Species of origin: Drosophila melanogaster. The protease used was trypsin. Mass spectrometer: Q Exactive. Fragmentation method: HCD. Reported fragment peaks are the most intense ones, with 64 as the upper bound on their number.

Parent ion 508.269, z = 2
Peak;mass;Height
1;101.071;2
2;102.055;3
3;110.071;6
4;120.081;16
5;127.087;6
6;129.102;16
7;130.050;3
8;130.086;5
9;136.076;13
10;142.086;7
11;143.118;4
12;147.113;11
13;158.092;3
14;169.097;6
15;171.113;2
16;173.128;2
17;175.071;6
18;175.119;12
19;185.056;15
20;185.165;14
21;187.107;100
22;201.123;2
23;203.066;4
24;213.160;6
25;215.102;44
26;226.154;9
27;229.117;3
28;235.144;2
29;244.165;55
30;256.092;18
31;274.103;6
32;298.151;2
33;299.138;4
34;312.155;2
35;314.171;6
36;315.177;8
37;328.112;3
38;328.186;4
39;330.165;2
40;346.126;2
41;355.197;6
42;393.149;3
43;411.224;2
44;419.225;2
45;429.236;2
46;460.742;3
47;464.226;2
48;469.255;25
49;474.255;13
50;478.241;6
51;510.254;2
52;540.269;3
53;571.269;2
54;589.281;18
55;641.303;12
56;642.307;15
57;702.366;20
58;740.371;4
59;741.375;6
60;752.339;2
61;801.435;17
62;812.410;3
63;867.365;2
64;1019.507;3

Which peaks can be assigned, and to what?
147.113: y1 +K | 244.165: y2 +P | 474.255: y4 +TE | 589.281: y5 +D | 702.366: y6 +I | 801.435: y7 +V | 215.102: b2 +DV | 314.171: b3 +V | 129.102: y1-H2O | 130.086: y1-NH3 | 226.154: y2-H2O | 355.197: y3-H2O | 229.117: y4-NH3^2+ | 571.269: y5-H2O | 187.107: a2 | 185.165: internal-VI-CO | 213.160: internal-VI | 312.155: internal-IDT-H2O | 328.112: internal-DTE-H2O | 328.186: internal-VID | 330.165: internal-IDT | 346.126: internal-DTE | 429.236: internal-VIDT | 102.055: imm. E

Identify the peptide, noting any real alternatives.
DVVIDTEPK
Match probability: 99%
Competing matches: n/a

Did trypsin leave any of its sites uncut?
No missed cleavages.

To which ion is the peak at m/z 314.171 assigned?
m/z 314.171 is due to b3, that is, the first 3 residues (DVV), charge 1+.

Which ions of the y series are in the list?
y1, y2, y4, y5, y6 and y7.